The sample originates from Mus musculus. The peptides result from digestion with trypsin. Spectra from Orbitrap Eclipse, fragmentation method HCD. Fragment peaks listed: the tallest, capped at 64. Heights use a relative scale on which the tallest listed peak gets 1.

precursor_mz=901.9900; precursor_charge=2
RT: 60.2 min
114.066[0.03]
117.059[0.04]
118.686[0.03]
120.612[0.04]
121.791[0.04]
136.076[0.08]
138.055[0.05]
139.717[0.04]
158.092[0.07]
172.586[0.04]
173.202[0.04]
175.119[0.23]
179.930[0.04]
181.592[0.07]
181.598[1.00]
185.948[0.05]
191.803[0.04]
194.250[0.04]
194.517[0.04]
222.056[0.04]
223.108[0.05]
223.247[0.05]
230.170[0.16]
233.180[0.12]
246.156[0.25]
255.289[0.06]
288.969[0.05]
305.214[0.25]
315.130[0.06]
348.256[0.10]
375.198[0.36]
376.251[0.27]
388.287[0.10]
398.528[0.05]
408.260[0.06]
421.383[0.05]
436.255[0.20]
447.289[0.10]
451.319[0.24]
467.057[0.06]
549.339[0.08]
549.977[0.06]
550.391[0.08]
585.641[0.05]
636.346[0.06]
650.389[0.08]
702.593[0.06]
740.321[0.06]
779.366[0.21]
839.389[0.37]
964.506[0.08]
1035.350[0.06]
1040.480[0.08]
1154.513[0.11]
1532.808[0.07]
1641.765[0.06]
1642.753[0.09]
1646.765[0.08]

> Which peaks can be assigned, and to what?
451.319 is y1 +K(tmtpro), 550.391 is y2 +V, 376.251 is b1 +(tmtpro)-A, 447.289 is b2 +A, 779.366 is b5 +GC(cam)D, 1040.480 is b7 +FN, 1154.513 is b8 +N, 348.256 is a1, 305.214 is tag ion

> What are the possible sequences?
(tmtpro)-AAGC(cam)DFNNVVK(tmtpro)
Posterior probability: 0.99
Further peaks fit a co-eluting peptide: (tmtpro)-MLTAQDVSYDEAR (2+, m/z 901.95): 175.119 is y1, 246.156 is y2, 375.198 is y3, 549.339 is b2, 650.389 is b3, 740.321 is y6, 839.389 is y7, 964.506 is b6